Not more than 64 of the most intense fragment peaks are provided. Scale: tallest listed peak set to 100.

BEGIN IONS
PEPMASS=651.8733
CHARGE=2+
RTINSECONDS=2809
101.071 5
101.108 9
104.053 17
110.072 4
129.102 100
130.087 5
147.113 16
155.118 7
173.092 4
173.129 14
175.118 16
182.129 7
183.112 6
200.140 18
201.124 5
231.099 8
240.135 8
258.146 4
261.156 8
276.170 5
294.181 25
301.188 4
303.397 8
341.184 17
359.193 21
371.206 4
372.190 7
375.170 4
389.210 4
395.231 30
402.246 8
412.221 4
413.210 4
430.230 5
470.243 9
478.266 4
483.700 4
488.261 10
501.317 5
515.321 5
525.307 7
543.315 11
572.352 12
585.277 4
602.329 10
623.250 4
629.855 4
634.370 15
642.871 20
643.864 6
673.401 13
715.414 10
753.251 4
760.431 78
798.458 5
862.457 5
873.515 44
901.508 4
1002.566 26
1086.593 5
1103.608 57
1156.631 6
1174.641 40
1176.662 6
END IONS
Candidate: KATEISTAVVQR
Probability correct: 99%
Could also be: none
Theoretical neutral mass: 1301.7303 Da | Precursor error: +1.3 ppm | Matched intensity: 55% | Backbone bonds with an ion: 10 of 11 | Neutral mass: 1301.732 Da
Labelled peaks: 175.12 (y1); 402.25 (y3); 501.32 (y4); 572.35 (y5); 673.40 (y6); 760.43 (y7); 873.52 (y8); 1002.57 (y9); 1103.61 (y10); 1174.64 (y11); 200.14 (b2); 301.19 (b3); 430.23 (b4); 543.32 (b5); 901.51 (b9); 1086.59 (y10-17); 1156.63 (y11-18); 182.13 (b2-18); 183.11 (b2-17); 412.22 (b4-18); 525.31 (b5-18); 101.11 (a1); 515.32 (a5); 642.87 (prec-18^2+); 173.09 (AT internal); 173.13 (IS-28 internal); 201.12 (IS internal); 231.10 (TE internal); 359.19 (STAV internal); 101.07 (imm. Q)

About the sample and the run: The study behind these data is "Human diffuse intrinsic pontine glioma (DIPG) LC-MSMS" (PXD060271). Taxonomy: Homo sapiens. The protease here was trypsin. Note that the data were acquired on Q Exactive HF with HCD fragmentation.